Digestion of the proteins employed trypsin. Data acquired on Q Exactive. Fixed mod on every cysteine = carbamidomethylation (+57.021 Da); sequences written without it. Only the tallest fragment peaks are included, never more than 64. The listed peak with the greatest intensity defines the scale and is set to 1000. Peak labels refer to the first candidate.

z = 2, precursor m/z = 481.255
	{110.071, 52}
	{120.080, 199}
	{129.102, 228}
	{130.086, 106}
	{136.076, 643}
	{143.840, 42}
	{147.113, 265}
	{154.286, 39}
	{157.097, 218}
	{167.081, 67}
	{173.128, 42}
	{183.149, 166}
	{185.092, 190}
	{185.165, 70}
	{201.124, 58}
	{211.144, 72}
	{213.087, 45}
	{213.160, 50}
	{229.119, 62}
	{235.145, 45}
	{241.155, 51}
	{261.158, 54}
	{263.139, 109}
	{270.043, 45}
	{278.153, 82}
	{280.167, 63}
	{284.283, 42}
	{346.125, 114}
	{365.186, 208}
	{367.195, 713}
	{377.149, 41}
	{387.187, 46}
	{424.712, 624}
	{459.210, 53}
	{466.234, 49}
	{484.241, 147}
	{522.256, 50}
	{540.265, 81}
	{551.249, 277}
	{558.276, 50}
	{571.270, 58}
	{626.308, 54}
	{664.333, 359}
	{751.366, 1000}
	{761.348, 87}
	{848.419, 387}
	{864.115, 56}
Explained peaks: y(1)-H2O at 129.102, y(1)-NH3 at 130.086, y(1) at 147.113, internal PS-CO at 157.097, internal PS-H2O at 167.081, internal SL-CO at 173.128, a(2) at 183.149, internal PS at 185.092, internal SL at 201.124, b(2) at 211.144, y(2) at 278.153, b(3)-H2O at 280.167, y(3) at 365.186, internal SLAD at 387.187, y(8)^2 at 424.712, internal PSLAD at 484.241, y(5) at 551.249, internal PSLADS at 571.270, y(6) at 664.333, y(7) at 751.366, y(8) at 848.419
Proposed peptide: IPSLADSMK [confident]
PTMs: none
Calculated monoisotopic mass: 960.4950 Da
Intensity explained: 62%
Backbone bonds with an ion: 7 of 8
Neutral mass: 960.495 Da
Order not shown by the fragments: A5-D6